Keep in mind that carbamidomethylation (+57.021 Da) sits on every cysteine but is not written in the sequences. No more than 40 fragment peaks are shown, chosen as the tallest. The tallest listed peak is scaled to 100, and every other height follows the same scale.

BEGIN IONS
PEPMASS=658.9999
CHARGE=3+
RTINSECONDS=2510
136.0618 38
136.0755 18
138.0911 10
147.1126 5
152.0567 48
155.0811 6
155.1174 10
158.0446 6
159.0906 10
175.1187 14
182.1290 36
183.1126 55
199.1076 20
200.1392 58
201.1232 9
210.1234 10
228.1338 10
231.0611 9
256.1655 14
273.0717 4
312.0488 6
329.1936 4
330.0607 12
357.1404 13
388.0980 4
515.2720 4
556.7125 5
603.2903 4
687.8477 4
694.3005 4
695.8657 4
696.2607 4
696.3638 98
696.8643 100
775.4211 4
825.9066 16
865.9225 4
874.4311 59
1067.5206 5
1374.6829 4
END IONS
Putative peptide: QVPGSDPARYEFLWGPR - 0.99
Modifications: none
Molecular formula: C91H131N25O25
Calculated mass: 1973.9748 Da
Mass error: +1.6 ppm
Explained intensity: 59%
Cleavages seen: 8 of 16
Taxon: Homo sapiens
Residues the ladder does not order: Q1-V2, G4-D6, P7-R9, Y10-E11, F12-L13, G15-P16
Peaks accounted for: 136.0755 is Imm-Y; 155.0811 is int PG; 159.0906 is Imm-W; 175.1187 is y1; 200.1392 is a2; 210.1234 is b2-H2O; 228.1338 is b2; 329.1936 is y3; 357.1404 is int PGSD; 515.2720 is y4; 687.8477 is y11-NH3 2+; 696.3638 is y11 2+; 696.8643 is y11 2+ M+1; 775.4211 is y6; 825.9066 is y14 2+; 865.9225 is y15-NH3 2+; 874.4311 is y15 2+; 1067.5206 is y8; 1374.6829 is y11-NH3

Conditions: In terms of species, the sample is from Homo sapiens. Protein digestion was performed with trypsin. Fragmentation by HCD.